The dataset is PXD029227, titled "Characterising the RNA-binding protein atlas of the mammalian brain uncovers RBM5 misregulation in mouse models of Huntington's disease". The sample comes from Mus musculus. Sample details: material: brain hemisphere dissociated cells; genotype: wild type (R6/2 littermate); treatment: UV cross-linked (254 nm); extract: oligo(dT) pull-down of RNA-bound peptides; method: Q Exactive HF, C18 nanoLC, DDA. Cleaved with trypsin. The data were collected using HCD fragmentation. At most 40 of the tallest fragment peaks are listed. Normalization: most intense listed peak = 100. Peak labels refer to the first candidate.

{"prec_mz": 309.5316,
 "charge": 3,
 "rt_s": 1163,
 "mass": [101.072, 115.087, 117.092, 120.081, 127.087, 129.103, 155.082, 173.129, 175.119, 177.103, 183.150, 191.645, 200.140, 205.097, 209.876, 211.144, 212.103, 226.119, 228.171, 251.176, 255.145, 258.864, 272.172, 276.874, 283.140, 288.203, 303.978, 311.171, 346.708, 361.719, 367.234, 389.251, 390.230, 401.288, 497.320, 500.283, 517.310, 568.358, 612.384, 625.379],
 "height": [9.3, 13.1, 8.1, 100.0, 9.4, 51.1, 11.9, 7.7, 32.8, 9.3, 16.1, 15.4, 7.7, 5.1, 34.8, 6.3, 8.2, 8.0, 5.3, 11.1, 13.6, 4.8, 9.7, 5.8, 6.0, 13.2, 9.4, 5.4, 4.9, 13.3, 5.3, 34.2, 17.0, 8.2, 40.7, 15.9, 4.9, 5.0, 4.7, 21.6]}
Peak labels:
Q immonium 101.072
y(1) 175.119
b(2) 200.140
y(2) 288.203
y(3) 389.251
y(4)-17 500.283
y(4) 517.310
y(5)-18 612.384
Best match: AKPLQTLR - 99%
Modifications: none
Formula: C41H75N13O11
Monoisotopic mass: 925.5709 Da
Precursor error: +2.2 ppm
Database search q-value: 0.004
Protein: BTB/POZ domain-containing protein 8 (Btbd8, D3YUB6)
Residues the ladder does not order: A1-K2, P3-L4